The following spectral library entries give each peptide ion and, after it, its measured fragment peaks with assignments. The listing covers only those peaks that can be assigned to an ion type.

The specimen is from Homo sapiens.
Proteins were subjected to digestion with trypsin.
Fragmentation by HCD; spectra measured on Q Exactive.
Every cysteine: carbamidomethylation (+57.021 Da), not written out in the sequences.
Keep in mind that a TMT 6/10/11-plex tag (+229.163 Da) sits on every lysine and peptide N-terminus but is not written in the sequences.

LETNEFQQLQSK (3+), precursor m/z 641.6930
m/z:963.506, y:423, ion:b6
m/z:816.432, y:968, ion:b5
m/z:788.437, y:218, ion:a5
m/z:704.452, y:288, ion:y4
m/z:687.384, y:698, ion:b4
m/z:591.368, y:531, ion:y3
m/z:573.349, y:167, ion:b3
m/z:472.297, y:171, ion:b2
m/z:463.309, y:604, ion:y2
m/z:376.276, y:565, ion:y1
m/z:230.171, y:694, ion:cleaved tag
m/z:120.081, y:1000, ion:immonium F
m/z:102.055, y:216, ion:immonium E
m/z:101.071, y:376, ion:immonium Q
Probability correct: 99%

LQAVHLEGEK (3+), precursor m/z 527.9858
m/z:804.468, y:200, ion:y5
m/z:778.481, y:51, ion:b5
m/z:691.384, y:358, ion:y4
m/z:673.372, y:70, ion:y4-18
m/z:641.420, y:622, ion:b4
m/z:613.425, y:109, ion:a4
m/z:562.341, y:293, ion:y3
m/z:542.351, y:516, ion:b3
m/z:514.356, y:80, ion:a3
m/z:505.319, y:60, ion:y2
m/z:471.316, y:178, ion:b2
m/z:389.743, y:147, ion:b5^2+
m/z:376.278, y:178, ion:y1
m/z:343.255, y:66, ion:b1
m/z:315.261, y:24, ion:a1
m/z:251.151, y:45, ion:internal HL
m/z:230.171, y:260, ion:cleaved tag
m/z:223.156, y:55, ion:internal HL-28
m/z:110.072, y:1000, ion:immonium H
Probability correct: 99%

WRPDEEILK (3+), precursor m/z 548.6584
m/z:1072.611, y:121, ion:y7
m/z:1042.518, y:166, ion:b6
m/z:1025.491, y:160, ion:b6-17
m/z:896.446, y:160, ion:b5-17
m/z:860.534, y:216, ion:y5
m/z:767.406, y:186, ion:b4-17
m/z:602.445, y:216, ion:y3
m/z:578.305, y:135, ion:b7^2+
m/z:555.326, y:318, ion:b2-17
m/z:521.763, y:311, ion:b6^2+
m/z:489.361, y:677, ion:y2
m/z:392.719, y:703, ion:b4^2+
m/z:376.276, y:1000, ion:y1
m/z:230.170, y:905, ion:cleaved tag
m/z:102.055, y:281, ion:immonium E
Probability correct: 99%

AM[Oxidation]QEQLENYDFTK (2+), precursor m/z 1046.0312
m/z:1403.660, y:171, ion:b10-64
m/z:1258.642, y:88, ion:y8
m/z:1145.569, y:125, ion:y7
m/z:1125.570, y:78, ion:b8-64
m/z:1037.501, y:56, ion:precursor-17^2+
m/z:1016.523, y:146, ion:y6
m/z:1014.030, y:1000, ion:precursor-64^2+
m/z:1011.531, y:135, ion:b7-64
m/z:946.480, y:60, ion:b6
m/z:902.476, y:104, ion:y5
m/z:882.493, y:115, ion:b6-64
m/z:833.398, y:87, ion:b5
m/z:769.405, y:194, ion:b5-64
m/z:739.421, y:136, ion:y4
m/z:705.341, y:55, ion:b4
m/z:641.343, y:168, ion:b4-64
m/z:624.392, y:497, ion:y3
m/z:512.304, y:111, ion:b3-64
m/z:477.322, y:187, ion:y2
m/z:384.244, y:111, ion:b2-64
m/z:376.276, y:308, ion:y1
m/z:301.207, y:191, ion:b1
m/z:273.213, y:144, ion:a1
m/z:230.170, y:649, ion:cleaved tag
Probability correct: 99%